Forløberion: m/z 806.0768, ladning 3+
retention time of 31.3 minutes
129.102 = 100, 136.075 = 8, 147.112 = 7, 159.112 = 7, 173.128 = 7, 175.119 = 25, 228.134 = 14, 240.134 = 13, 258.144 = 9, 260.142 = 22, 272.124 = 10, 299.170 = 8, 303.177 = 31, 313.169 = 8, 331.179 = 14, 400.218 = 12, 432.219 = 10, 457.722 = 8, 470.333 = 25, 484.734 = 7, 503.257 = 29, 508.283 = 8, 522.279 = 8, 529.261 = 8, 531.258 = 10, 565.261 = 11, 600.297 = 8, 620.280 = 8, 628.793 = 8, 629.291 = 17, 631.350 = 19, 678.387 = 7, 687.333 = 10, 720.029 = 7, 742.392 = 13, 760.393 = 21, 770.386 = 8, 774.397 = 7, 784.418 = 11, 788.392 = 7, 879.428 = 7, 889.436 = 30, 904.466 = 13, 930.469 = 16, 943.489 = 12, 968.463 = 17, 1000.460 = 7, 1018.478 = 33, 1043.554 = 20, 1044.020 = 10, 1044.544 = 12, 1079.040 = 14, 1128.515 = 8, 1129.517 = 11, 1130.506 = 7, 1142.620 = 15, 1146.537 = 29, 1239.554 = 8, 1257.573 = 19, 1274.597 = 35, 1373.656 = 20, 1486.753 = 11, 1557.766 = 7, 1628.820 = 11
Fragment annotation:
mz,ion
1274.60,y10
1018.48,y8
303.18,y2
889.44,y7
1146.54,y9
503.26,y4
175.12,y1
260.14,b2
760.39,y6
1043.55,b10
1373.66,y11
1257.57,y10-NH3
631.35,y5
629.29,y10-NH3^2
930.47,b9
1142.62,b11
228.13,int(VQ)
331.18,b3
1079.04,y19^2
240.13,int(EK-H2O)
943.49,y16^2
400.22,int(KAAE)
1129.52,y9-NH3
1486.75,y12
1628.82,y14
565.26,y9-NH3^2
432.22,y3
687.33,y11^2
531.26,b5
272.12,int(AAE)
258.14,int(EK)
628.79,y10-H2O^2
313.17,b3-H2O
522.28,b10^2
770.39,b7-H2O
879.43,y15^2
1000.46,y8-H2O
788.39,b7
Proposed sequence: MKAAEKEAALVQQEEEKAEQR
Confidence in the match: 0.99
Also possible: nothing close
Elemental formula: C100H170N30O37S
Precursor mass error: +0.9 ppm
Explained intensity: 64%
Backbone bonds with an ion: 17 of 20
Protein match: Spliceosome associated factor 3, U4/U6 recycling protein (SART3, Q15020)
Protein positions: 581-601
Protein's organism: Homo sapiens
Precursor neutral mass: 2415.209 Da
Residues the ladder does not order: M1-K2, A4-E5

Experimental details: This one is from Homo sapiens. The sample was digested using trypsin. Note that fragmentation was by HCD.